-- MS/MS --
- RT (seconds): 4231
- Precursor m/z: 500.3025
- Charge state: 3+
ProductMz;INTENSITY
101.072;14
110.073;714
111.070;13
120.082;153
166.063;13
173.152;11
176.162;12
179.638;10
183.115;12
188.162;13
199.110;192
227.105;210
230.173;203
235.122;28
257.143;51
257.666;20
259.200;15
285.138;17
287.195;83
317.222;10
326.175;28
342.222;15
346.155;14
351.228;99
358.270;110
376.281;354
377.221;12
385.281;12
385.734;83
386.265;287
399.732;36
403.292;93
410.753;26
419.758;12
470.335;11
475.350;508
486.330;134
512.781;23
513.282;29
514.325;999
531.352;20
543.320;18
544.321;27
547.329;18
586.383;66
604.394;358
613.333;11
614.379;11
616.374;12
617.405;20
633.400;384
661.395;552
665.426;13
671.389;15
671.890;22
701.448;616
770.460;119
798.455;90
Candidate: [+229.1629]-GVQFHPEVK[+229.1629]
ID confidence: firm, 99%
Chemical formula: C64[13C]8H113N15[15N]2O17; Calculated mass: 1497.8709 Da; Backbone bonds with an ion: 8 of 8; Protein match: GMP synthase [glutamine-hydrolyzing] (guaA, B8FNW7); Protein's organism: Desulfitobacterium hafniense; Termini: one end was not made by the enzyme
Explained peaks: 514.325 = b3, 110.073 = immonium H, 701.448 = y4, 661.395 = b4, 475.350 = y2, 633.400 = a4, 604.394 = y3, 376.281 = y1, 386.265 = b2, 227.105 = internal-PE, 230.173 = cleaved tag, 199.110 = internal-PE-CO, 120.082 = immonium F, 486.330 = a3, 770.460 = a5, 358.270 = a2, 351.228 = y4++, 798.455 = b5, 287.195 = b1, 586.383 = y3-H2O, 257.143 = internal-FH-CO, 399.732 = b5++, 513.282 = b7++ isotope, 235.122 = internal-HP, 326.175 = internal-PEV, 410.753 = y5-H2O++, 512.781 = b7++, 285.138 = internal-FH, 342.222 = y4-H2O++, 259.200 = a1, 101.072 = immonium Q, 419.758 = y5++

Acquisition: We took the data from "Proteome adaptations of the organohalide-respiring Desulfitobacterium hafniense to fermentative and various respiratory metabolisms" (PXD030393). In terms of species, the sample is from Desulfitobacterium hafniense DCB-2. Digestion was done with trypsin. Instrument: Orbitrap Fusion Lumos; fragmentation: HCD.